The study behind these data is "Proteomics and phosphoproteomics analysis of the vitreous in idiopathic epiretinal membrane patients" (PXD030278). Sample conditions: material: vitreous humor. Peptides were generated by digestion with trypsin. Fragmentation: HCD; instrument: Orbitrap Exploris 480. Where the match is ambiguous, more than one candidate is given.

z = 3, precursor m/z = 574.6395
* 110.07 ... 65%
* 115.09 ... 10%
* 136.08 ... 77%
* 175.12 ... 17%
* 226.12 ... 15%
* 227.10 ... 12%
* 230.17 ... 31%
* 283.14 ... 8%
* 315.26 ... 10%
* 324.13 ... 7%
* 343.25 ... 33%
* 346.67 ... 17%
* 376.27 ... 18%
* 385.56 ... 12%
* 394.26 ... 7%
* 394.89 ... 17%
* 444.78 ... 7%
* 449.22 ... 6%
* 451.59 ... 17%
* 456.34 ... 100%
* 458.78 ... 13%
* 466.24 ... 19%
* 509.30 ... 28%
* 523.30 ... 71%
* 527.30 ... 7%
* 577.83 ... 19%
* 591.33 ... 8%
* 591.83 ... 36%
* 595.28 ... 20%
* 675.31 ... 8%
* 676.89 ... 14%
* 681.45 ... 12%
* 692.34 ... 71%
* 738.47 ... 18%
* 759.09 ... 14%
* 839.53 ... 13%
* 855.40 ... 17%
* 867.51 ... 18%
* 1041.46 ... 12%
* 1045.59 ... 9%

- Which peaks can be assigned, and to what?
  175.12 = y1, 466.24 = y3, 595.28 = y4, 692.34 = y5, 346.67 = y5²⁺, 855.40 = y6, 1041.46 = y8, 343.25 = b1, 456.34 = b2, 681.45 = b4, 738.47 = b5, 867.51 = b6, 449.22 = y3-NH3, 675.31 = y5-NH3, 315.26 = a1, 226.12 = int. PQ, 227.10 = int. PE, 283.14 = int. PQG, 136.08 = Imm-Y, 230.17 = intact tag

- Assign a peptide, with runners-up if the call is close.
  (+229.16)-ILPQGEYPEYQR (0.99)

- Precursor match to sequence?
  Against the calculated m/z of 574.6402, the error is -1.2 ppm.